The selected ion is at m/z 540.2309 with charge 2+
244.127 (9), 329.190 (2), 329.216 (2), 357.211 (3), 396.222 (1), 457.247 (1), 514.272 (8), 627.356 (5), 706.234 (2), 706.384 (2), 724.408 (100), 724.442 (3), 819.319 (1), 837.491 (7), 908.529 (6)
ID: MEDQSDLIE, 0.70
Precursor neutral mass: 1078.447 Da
Annotation:
b6	706.234
b7	819.319

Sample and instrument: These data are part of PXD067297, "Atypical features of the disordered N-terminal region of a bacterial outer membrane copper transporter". In terms of species, the sample is from Caulobacter vibrioides NA1000. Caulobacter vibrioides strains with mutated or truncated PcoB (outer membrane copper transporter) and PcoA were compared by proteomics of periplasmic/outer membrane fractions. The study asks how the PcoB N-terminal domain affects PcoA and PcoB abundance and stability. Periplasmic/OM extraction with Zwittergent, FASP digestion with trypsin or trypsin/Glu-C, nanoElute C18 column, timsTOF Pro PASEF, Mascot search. Conditions of this sample: strain: NA1000; medium: PYE. The peptides result from digestion with trypsin. Instrument used: timsTOF Pro.